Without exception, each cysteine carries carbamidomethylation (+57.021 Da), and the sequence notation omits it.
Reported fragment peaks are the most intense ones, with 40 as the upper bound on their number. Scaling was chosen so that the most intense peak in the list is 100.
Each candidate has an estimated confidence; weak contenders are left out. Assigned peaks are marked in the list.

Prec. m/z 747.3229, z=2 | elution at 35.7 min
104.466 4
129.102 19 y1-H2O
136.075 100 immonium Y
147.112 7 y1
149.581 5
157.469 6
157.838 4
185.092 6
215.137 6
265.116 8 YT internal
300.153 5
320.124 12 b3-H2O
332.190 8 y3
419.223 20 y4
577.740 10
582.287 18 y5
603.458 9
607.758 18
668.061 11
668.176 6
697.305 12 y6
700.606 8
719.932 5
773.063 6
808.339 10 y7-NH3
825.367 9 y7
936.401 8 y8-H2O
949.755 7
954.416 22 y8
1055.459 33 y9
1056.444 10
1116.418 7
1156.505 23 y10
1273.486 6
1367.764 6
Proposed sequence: SSYTTEQDYSGQK (99%)
Mods: none | Formula: C62H92N16O27 | Matched intensity: 68% | Bond coverage: 9 of 12 | From protein: CTNNA (MEDL_25726, A0A8S3RZT4) | Location: 568-580 | Organism: Mytilus edulis | Order not fixed by the main ion series: S1-Y3, G11-Q12

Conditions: Sample source (organism): Mytilus edulis. Recorded for this sample: material: digestive gland mitochondria; extract: phosphoprotein enrichment; treatment: normoxic control. Proteolysis was carried out with trypsin. Data acquired on Q Exactive.